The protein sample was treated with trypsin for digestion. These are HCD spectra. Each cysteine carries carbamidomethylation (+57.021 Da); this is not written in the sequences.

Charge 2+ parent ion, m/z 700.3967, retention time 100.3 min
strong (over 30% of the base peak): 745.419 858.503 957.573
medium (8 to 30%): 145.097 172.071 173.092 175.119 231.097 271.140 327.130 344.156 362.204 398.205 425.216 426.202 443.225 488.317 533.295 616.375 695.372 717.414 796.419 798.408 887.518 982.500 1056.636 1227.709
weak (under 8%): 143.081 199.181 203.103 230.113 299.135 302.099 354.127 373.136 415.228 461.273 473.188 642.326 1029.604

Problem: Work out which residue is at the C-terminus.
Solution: R = arginine.

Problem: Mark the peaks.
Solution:
y1 +R 175.119
y4 +SLL 488.317
y5 +Q 616.375
y6 +E 745.419
y7 +I 858.503
y8 +V 957.573
y9 +V 1056.636
y11 +GN 1227.709
b2 +TA 173.092
b3 +G 230.113
b4 +N 344.156
b5 +V 443.225
b4-NH3 327.130
b5-H2O 425.216
b5-NH3 426.202
a2 145.097
a5 415.228
internal GN 172.071
internal GNV 271.140

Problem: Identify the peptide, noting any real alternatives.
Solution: TAGNVVIEQSLLR (confident, 99%)
Likely interfering peptide: AADDAAGLAISEGLK (2+), giving b2 143.081, b4 373.136, y5 533.295, y7 717.414, y9 887.518